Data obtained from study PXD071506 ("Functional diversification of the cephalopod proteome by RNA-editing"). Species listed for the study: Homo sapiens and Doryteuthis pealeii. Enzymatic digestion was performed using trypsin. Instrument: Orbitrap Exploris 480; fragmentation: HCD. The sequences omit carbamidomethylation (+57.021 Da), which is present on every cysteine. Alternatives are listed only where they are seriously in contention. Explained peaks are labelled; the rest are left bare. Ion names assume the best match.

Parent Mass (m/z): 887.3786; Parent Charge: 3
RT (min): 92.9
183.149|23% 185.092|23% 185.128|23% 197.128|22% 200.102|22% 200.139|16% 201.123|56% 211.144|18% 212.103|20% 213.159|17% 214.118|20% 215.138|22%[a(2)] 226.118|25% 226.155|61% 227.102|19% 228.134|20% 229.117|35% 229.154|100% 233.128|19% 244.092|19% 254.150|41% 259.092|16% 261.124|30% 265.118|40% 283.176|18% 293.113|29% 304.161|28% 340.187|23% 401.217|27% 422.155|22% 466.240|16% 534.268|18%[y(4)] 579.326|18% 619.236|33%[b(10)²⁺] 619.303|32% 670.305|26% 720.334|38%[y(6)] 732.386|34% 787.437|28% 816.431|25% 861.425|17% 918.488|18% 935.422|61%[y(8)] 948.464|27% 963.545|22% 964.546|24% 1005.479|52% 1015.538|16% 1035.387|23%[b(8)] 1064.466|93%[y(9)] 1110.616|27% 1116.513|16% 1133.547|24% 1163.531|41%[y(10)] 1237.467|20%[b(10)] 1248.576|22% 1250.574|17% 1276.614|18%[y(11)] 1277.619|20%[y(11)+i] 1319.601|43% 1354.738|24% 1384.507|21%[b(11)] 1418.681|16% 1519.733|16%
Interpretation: ELHDM[Oxidation]FMDMAM[Oxidation]LVESQGEMIDR
Match confidence: 50%
Lower-ranked matches: ELHDMFM[Oxidation]DMAM[Oxidation]LVESQGEMIDR (prob. 35%)
Positional isomers that this scan does not fully resolve.
Measured neutral mass: 2659.114 Da